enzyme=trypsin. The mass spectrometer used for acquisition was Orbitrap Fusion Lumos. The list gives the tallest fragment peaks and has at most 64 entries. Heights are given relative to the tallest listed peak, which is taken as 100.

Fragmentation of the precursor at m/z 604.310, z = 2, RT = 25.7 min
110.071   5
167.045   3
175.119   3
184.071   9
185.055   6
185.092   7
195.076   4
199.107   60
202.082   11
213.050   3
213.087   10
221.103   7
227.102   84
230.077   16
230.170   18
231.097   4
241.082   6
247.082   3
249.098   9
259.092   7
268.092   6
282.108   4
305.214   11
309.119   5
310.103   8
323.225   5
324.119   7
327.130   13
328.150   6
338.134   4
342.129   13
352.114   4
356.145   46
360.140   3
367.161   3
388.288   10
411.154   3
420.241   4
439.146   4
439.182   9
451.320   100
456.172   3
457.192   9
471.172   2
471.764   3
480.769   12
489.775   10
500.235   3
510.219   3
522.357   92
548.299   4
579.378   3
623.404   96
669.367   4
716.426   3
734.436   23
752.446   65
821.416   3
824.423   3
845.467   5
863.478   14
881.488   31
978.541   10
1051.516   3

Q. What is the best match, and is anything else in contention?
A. NDPEETAK(+304.21)
Reliability: 99%
Close rivals: none

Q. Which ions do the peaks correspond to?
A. {"int(DP-CO)": 185.092, "int(PE-CO)": 199.107, "a2": 202.082, "b2-NH3": 213.050, "int(DP)": 213.087, "int(PE)": 227.102, "b2": 230.077, "int(ET)": 231.097, "int(EE-H2O)": 241.082, "int(EE)": 259.092, "whole tag": 305.214, "b3-H2O": 309.119, "b3-NH3": 310.103, "int(DPE-H2O)": 324.119, "b3": 327.130, "int(PEE-H2O)": 338.134, "int(DPE)": 342.129, "int(PEE)": 356.145, "int(EET)": 360.140, "b4-NH3": 439.146, "y1": 451.320, "b4": 456.172, "int(PEET)": 457.192, "int(DPEE)": 471.172, "y6-H2O++": 480.769, "y6++": 489.775, "y2": 522.357, "y3": 623.404, "y4-H2O": 734.436, "y4": 752.446, "y5-H2O": 863.478, "y5": 881.488, "y6": 978.541}

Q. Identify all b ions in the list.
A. b2, b3 and b4.

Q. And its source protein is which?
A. Major vault protein (Mvp, Q9EQK5), residues 553 to 560.

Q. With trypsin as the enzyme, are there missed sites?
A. The peptide contains none.